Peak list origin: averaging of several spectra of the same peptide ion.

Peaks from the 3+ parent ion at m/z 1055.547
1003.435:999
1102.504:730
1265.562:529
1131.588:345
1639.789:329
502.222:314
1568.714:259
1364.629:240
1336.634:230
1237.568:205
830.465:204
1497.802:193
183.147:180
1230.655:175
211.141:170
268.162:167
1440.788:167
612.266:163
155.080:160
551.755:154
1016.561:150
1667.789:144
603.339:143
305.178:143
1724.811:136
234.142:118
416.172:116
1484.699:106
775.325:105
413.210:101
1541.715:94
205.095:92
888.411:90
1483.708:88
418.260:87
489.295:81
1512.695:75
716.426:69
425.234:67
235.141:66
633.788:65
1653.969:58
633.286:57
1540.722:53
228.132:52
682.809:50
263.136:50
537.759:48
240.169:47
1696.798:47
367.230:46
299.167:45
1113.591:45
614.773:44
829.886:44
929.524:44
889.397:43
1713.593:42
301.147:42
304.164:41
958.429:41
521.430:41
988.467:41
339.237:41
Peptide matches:
* NPREDYLDVYVFGVGPLVDSVNINALASK | 99%
PTMs: none | Backbone bonds with an ion: 21 of 28 | Protein: Complement factor B (Cfb, P04186) | Protein's organism: Mus musculus
Peaks accounted for:
1003.435: b8+
1102.504: b9+
1265.562: b10+
1131.588: y11+
1639.789: a14+
502.222: b8++
1568.714: b13+
1364.629: b11+
1336.634: a11+
1237.568: a10+
830.465: y8+
1497.802: y15+
183.147: int(PL-CO)
1230.655: y12+
211.141: int(PL)
268.162: int(GPL)
1440.788: y14+
612.266: b5+
155.080: int(GP)
551.755: b9++
1016.561: y10+
1667.789: b14+
603.339: y6+
305.178: y3+
1724.811: b15+
234.142: y2+
416.172: int(DSVN)
775.325: b6+
413.210: int(NINA)
1541.715: a13+ isotope
205.095: int(FG)
888.411: b7+
418.260: y4+
489.295: y5+
716.426: y7+
425.234: int(PLVD)
235.141: int(VY-CO)
633.788: b10++ isotope
633.286: b10++
1540.722: a13+
228.132: int(NI)
263.136: int(VY)
1696.798: a15+
367.230: int(VGPL)
299.167: int(INA)
929.524: y9+
301.147: int(SVN)
304.164: int(VFG)

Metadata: Sampled organism(s): Mus musculus. Ions fragmented via HCD.